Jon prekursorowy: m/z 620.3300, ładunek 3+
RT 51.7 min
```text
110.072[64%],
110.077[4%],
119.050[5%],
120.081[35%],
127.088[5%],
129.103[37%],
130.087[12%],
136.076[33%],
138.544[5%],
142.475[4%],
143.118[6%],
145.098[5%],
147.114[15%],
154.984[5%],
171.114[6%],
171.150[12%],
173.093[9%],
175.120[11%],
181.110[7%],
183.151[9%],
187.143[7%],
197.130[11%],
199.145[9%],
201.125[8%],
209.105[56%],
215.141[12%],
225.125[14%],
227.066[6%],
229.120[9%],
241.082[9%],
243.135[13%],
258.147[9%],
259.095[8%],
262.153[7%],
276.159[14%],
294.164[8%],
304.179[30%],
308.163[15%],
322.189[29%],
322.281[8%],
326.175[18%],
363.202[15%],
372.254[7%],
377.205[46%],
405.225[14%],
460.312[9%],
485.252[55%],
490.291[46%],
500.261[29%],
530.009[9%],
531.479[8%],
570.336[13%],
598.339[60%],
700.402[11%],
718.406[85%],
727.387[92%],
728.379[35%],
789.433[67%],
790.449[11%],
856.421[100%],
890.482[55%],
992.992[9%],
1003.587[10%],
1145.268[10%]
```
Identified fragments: y1 (147.114), y2 (276.159), y3 (377.205), y4 (490.291), y6 (718.406), y7 (789.433), y8 (890.482), y9 (1003.587), b2 (209.105), b3 (322.189), b4 (485.252), b4 2+ (243.135), b5 (598.339), b6 (727.387), b7 (856.421), y1-H2O (129.103), y1-NH3 (130.087), y2-H2O (258.147), y6-H2O (700.402), b3-H2O (304.179), a2 (181.110), int. AV-CO (143.118), int. TA-CO (145.098), int. AV (171.114), int. TA (173.093), int. LT-CO (187.143), int. LT-H2O (197.130), int. VE-CO (201.125), int. LT (215.141), int. VE (229.120), int. EE-H2O (241.082), int. EE (259.095), imm(H) (110.072), imm(Y) (136.076)
ID: HAIYLEELTAVELTEK (0.90)
Modifications: none; Elemental formula: C84H135N19O28; Calculated monoisotopic mass: 1857.9724 Da; Precursor error: -2.3 ppm; Bond coverage: 13 of 15; Protein match: Alpha-globin transcription factor CP2 (TFCP2, Q12800); Species: Homo sapiens; Precursor neutral mass: 1857.968 Da

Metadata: Sampled organism(s): Homo sapiens. The data were collected using HCD fragmentation.